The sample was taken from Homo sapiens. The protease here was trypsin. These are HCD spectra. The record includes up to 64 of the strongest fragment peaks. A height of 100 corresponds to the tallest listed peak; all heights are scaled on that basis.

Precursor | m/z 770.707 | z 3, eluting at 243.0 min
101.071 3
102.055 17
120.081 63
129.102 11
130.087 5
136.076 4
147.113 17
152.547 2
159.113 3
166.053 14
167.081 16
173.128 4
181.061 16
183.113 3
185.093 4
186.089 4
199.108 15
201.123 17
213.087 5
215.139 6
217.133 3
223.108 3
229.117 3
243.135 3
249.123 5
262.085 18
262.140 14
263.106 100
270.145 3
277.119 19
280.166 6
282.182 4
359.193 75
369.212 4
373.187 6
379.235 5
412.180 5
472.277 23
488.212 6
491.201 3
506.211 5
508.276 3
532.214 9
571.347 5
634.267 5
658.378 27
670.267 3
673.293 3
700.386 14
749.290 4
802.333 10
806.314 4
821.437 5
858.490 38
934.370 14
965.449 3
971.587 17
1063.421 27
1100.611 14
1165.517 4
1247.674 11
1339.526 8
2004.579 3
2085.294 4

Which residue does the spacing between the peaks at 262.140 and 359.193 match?
Gap of 97.053 observed, consistent with residue mass 97.053 for proline (P).

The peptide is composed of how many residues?
The peptide is 20 residues long.

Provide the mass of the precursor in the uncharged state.
Applying (m/z − 1.00728) × 3 yields 2309.099 Da.

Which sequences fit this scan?
NM[Oxidation]PFQDGQEFELSISVLPDK
Confidence in the match: very high, 99%
Lower-ranked matches: none in contention

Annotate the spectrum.
m/z 147.113: y1+
m/z 262.140: y2+
m/z 359.193: y3+
m/z 472.277: y4+
m/z 571.347: y5+
m/z 658.378: y6+
m/z 858.490: y8+
m/z 971.587: y9+
m/z 1100.611: y10+
m/z 1247.674: y11+
m/z 262.085: b2+
m/z 506.211: b4+
m/z 634.267: b5+
m/z 749.290: b6+
m/z 806.314: b7+
m/z 934.370: b8+
m/z 1063.421: b9+
m/z 1339.526: b11+
m/z 129.102: y1-H2O+
m/z 130.087: y1-NH3+
m/z 173.128: LS-CO internal
m/z 183.113: LS-H2O internal
m/z 185.093: PD-CO internal
m/z 186.089: GQ internal
m/z 201.123: LS internal
m/z 213.087: PD internal
m/z 215.139: EL-CO internal
m/z 243.135: EL internal
m/z 249.123: EF-CO internal
m/z 277.119: EF internal
m/z 373.187: PFQ internal
m/z 488.212: PFQD internal
m/z 673.293: PFQDGQ internal
m/z 101.071: Q immonium
m/z 102.055: E immonium
m/z 120.081: F immonium